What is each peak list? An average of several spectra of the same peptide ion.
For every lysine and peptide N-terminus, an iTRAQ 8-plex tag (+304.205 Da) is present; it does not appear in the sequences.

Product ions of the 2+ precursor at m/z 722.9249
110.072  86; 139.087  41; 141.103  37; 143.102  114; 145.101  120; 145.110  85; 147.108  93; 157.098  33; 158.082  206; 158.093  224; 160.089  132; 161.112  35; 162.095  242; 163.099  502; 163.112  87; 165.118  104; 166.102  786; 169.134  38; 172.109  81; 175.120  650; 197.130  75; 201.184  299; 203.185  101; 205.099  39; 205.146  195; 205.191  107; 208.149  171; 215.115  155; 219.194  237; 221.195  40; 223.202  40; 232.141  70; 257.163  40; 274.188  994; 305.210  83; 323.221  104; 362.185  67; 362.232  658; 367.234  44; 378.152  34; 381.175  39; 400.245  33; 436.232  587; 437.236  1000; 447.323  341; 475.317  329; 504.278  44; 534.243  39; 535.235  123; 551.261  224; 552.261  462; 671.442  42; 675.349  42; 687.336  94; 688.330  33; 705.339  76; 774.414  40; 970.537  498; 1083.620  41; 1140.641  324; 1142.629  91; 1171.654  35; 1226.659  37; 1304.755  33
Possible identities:
- GLPVVATNDVR, near certain
Intensity explained: 35%; Bond coverage: 6 of 10; Protein match: DNA polymerase III subunit alpha (dnaE, P10443); Protein positions: 193-203
Fragment annotation: 274.188 is y2 | 362.232 is b1 | 175.120 is y1 | 970.537 is y9 | 447.323 is a2 | 475.317 is b2 | 158.093 is y1-NH3 | 305.210 is cleaved tag | 197.130 is internal-PV | 367.234 is internal-PVVA | 675.349 is y6 | 671.442 is b4 | 1083.620 is y10 | 257.163 is y2-NH3 | 774.414 is y7 | 169.134 is internal-PV-CO | 1171.654 is b9

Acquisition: Sample organism: Escherichia coli. Which fragmentation method? HCD.